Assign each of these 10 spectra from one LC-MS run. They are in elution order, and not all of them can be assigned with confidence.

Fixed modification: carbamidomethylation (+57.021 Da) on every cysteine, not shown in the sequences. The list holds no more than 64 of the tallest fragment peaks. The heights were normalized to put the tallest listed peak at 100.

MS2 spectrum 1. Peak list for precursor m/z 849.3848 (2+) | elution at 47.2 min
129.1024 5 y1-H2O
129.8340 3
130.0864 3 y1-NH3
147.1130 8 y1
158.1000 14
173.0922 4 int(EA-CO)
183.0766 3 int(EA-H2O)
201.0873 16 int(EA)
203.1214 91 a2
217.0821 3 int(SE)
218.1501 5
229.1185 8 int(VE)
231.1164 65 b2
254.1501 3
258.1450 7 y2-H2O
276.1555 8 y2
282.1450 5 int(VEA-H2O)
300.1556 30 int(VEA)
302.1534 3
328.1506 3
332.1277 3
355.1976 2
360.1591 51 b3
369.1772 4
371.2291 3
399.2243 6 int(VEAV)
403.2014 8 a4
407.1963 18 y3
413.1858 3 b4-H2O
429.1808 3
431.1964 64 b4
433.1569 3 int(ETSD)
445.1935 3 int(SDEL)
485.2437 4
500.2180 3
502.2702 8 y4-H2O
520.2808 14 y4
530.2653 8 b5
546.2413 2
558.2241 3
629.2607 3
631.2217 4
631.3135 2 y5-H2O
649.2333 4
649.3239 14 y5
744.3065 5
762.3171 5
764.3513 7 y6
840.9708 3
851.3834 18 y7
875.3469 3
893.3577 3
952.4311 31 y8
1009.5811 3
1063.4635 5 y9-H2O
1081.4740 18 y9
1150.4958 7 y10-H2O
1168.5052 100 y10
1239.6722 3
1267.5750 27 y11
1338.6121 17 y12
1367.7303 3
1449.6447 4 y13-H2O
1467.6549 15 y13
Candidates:
#1 MVEAVSETSDELMEK [0.99]
Mods: none
Elemental formula: C69H116N16O29S2
Cleavages seen: 13 of 14
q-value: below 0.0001
Organism: Sulfurospirillum multivorans
Order not shown by the fragments: M1-V2

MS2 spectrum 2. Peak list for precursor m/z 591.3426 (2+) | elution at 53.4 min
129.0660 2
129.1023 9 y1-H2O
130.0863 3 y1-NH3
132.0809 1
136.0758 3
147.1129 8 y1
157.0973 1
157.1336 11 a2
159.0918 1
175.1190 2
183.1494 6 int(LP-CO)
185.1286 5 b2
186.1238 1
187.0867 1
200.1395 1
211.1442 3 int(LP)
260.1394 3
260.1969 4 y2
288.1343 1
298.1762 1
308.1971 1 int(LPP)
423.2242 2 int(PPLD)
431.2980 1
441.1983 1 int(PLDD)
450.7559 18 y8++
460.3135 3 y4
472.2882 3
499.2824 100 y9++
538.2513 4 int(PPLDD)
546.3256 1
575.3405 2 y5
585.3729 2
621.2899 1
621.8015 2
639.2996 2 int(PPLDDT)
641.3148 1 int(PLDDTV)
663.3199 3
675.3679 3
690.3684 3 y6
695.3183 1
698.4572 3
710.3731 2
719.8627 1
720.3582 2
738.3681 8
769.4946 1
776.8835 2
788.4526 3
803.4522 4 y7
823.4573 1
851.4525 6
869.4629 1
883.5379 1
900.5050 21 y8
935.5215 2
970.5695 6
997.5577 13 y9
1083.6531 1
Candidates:
#1 ALPPLDDTVLK [0.99]
Mods: none
Elemental formula: C54H92N12O17
Cleavages seen: 8 of 10
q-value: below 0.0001
Order not shown by the fragments: A1-L2, T8-V9

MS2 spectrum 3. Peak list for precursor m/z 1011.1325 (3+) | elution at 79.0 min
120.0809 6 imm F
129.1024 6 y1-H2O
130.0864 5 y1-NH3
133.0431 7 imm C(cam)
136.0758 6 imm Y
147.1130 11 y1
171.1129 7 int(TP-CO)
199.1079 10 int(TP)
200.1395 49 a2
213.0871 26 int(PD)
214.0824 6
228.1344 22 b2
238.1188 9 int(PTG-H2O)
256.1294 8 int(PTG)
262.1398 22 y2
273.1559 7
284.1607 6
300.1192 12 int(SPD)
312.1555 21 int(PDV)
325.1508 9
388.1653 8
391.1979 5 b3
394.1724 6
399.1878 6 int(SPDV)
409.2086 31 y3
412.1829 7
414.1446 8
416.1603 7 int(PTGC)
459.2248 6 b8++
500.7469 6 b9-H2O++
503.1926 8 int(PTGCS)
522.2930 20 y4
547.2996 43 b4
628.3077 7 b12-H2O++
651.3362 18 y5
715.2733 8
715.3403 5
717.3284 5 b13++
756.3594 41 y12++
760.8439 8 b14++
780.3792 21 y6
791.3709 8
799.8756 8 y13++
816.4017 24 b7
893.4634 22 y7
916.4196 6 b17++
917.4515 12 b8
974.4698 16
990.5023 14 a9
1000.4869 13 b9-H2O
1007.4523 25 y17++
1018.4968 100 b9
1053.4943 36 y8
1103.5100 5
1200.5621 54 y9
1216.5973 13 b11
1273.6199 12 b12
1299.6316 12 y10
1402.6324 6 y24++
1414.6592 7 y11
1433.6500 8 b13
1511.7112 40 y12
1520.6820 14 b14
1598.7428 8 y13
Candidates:
#1 NIYRPGDTTPTGCSPDVFCLEELFDK [0.99]
Mods: only the fixed ones
Elemental formula: C132H199N33O45S2
Cleavages seen: 21 of 25
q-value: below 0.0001
Organism: Sulfurospirillum multivorans
Order not shown by the fragments: N1-I2, P5-D7, P10-T11

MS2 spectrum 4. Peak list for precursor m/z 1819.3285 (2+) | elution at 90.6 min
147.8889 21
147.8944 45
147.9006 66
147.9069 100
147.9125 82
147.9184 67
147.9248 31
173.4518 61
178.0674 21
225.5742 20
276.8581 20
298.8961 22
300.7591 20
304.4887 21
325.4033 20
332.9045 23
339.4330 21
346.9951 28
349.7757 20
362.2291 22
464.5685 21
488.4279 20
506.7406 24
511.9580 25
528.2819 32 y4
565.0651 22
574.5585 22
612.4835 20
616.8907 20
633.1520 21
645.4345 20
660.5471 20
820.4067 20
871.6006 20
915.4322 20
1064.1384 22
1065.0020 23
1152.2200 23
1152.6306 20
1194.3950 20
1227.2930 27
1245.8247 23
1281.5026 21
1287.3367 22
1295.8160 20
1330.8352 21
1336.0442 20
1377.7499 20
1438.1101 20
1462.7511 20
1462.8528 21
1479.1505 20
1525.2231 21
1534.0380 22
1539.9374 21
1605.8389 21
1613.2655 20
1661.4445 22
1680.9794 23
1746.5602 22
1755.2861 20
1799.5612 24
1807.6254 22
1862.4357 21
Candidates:
#1 VGEVGFTLGAQDYYNSFEDSTTADDSINLYAFK [0.60]

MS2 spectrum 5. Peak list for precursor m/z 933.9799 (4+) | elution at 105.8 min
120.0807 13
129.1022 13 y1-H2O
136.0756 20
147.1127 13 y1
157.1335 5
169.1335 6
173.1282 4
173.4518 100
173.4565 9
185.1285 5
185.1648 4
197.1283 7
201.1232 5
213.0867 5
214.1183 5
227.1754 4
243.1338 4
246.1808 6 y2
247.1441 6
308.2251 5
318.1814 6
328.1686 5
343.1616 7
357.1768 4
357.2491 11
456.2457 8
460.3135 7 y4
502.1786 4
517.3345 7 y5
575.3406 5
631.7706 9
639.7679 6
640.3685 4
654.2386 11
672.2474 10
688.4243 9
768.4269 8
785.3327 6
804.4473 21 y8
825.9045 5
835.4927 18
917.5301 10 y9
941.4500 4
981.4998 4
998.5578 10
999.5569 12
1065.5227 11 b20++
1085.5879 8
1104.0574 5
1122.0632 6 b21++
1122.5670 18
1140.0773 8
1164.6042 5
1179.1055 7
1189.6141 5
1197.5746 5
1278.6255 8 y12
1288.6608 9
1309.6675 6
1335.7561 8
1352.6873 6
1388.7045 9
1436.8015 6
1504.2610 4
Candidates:
#1 EKANESEVMNIIGDVTGKDVILVDDMIDTAGTIVK [0.90]
Mods: none
Elemental formula: C159H270N40O58S2
Cleavages seen: 9 of 34
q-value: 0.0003
Organism: Sulfurospirillum multivorans
Order not shown by the fragments: E1-V20, L22-V23, D24-M26, D28-A30, T32-I33
Apparently also in the isolation window: VNELLAQPDIDGVVITHGTDTVEETSYFLDLTVK (4+), giving b2 214.1183, b3 343.1616, b4 456.2457, y5 575.3406, b6 640.3685, y6 688.4243, b7 768.4269, y7 835.4927, y8 998.5578, y9 1085.5879

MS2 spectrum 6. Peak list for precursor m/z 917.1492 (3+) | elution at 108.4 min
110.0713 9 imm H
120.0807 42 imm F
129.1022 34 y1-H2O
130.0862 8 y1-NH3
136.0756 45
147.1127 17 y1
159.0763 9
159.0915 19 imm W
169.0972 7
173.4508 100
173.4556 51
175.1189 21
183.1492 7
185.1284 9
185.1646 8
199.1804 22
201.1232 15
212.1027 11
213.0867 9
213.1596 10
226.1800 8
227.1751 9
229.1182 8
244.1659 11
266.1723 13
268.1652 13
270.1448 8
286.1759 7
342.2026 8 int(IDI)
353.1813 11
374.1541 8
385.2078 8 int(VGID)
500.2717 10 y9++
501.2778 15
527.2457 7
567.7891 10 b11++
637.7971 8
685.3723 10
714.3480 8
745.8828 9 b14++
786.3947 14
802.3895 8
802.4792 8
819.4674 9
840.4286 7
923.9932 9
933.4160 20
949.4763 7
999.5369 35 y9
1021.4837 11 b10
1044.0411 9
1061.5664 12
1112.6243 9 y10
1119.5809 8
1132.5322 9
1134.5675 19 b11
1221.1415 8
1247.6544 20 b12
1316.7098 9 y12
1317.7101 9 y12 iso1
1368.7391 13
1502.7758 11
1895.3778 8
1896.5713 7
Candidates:
#1 WASHGTPNIGLIWGFLPEVGIDIEK [0.90]
Mods: none
Elemental formula: C130H193N31O35
Cleavages seen: 8 of 24
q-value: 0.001
Organism: Sulfurospirillum multivorans
Order not shown by the fragments: W1-G10, P17-E24

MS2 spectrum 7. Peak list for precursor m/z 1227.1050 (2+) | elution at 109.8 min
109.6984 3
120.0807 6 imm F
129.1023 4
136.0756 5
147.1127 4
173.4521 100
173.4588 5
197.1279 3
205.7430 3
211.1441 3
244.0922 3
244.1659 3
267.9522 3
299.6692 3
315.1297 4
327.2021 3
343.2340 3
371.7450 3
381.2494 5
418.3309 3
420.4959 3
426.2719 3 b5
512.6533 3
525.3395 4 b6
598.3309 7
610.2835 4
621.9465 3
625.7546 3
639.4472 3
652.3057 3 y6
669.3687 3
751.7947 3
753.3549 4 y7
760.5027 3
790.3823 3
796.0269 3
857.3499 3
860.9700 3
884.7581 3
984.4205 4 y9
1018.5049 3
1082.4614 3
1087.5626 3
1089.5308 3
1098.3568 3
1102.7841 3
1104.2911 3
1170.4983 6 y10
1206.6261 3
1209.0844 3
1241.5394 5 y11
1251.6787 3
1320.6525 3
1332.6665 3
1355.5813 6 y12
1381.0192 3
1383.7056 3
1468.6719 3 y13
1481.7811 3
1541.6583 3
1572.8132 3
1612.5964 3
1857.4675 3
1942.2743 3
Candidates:
#1 VVGLGVIESMLNAWCATSFEGGR [0.90]
Mods: only the fixed ones
Elemental formula: C107H169N29O33S2
Cleavages seen: 9 of 22
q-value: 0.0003
Organism: Sulfurospirillum multivorans
Order not shown by the fragments: V1-G5, I7-M10, C15-A16, S18-R23

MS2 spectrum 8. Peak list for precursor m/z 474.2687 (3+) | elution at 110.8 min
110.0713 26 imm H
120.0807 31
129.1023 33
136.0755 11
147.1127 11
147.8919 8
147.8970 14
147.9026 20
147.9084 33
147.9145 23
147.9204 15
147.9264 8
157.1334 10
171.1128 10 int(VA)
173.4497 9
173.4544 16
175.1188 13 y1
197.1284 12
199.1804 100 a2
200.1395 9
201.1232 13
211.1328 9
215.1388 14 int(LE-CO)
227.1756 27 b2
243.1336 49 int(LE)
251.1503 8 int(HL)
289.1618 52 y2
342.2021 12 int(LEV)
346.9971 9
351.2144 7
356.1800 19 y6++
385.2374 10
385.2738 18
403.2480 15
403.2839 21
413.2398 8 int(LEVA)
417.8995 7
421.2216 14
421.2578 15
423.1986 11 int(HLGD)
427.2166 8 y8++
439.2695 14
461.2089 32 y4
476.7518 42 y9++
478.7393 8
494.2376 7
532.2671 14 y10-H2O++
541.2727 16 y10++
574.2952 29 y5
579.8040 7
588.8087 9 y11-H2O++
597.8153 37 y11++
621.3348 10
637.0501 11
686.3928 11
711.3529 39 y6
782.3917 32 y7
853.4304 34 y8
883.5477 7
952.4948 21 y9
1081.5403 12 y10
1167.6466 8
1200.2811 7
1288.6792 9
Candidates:
#1 LILEVAAHLGDNR [0.99]
Mods: none
Elemental formula: C62H105N19O19
Cleavages seen: 10 of 12
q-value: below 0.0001
Order not shown by the fragments: G10-D11

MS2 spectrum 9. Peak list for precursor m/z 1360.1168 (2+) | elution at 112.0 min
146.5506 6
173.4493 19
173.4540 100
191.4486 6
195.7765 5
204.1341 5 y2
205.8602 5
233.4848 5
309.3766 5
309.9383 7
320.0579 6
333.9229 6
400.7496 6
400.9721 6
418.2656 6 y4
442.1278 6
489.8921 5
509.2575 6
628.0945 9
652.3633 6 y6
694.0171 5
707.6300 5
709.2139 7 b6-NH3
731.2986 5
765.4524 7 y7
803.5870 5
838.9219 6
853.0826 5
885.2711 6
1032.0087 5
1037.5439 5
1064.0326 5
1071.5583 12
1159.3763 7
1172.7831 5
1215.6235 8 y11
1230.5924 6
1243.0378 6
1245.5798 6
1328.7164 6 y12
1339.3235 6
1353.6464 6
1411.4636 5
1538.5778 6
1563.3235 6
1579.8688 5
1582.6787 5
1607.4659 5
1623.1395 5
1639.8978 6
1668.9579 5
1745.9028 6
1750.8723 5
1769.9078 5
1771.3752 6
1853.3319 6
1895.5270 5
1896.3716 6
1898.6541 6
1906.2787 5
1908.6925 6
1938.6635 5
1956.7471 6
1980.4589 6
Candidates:
#1 QM[Oxidation]YDGDMYGSGAVLSEAYIAYTIGK [0.65]
#2 QMYDGDM[Oxidation]YGSGAVLSEAYIAYTIGK [0.25]
Localization is not certain.
Organism: Sulfurospirillum multivorans

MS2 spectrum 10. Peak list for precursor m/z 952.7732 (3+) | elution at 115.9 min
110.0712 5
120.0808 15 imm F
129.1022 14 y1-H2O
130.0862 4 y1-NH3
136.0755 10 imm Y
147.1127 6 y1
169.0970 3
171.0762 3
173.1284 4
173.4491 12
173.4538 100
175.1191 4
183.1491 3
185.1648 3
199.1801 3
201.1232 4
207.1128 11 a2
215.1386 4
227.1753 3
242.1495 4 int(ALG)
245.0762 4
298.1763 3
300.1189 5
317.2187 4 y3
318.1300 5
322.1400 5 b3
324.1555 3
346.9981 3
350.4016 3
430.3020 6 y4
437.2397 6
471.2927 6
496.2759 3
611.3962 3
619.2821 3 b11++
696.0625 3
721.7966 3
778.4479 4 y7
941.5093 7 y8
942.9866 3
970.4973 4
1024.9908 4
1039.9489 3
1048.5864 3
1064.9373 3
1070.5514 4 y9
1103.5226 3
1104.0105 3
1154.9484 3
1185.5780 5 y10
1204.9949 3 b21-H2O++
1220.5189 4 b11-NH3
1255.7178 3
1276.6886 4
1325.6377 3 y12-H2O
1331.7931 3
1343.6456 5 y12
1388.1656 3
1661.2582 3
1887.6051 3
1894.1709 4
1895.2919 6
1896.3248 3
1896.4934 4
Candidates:
#1 SFSIKVEGNCDEFGTDEYNYALGLK [0.90]
Mods: only the fixed ones
Elemental formula: C126H186N30O44S
Cleavages seen: 10 of 24
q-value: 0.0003
Organism: Sulfurospirillum multivorans
Order not shown by the fragments: S1-S3, I4-D11, E12-F13, G14-T15, N19-A21, G23-L24

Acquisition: Species listed for the study: Sulfurospirillum multivorans and Sulfurospirillum cavolei NBRC 109482. Proteomics of Sulfurospirillum multivorans and Sulfurospirillum cavolei to study fermentative hydrogen production. Cells were grown on pyruvate alone (fermentation) or pyruvate with fumarate as electron acceptor (respiration), and their proteomes were compared to identify the hydrogenase and enzymes involved in fermentation. Recorded for this sample: material: cells; extract: crude extract, short SDS gel cleanup. Peptides were produced with trypsin as the protease. Recorded with HCD fragmentation (instrument: Orbitrap Fusion).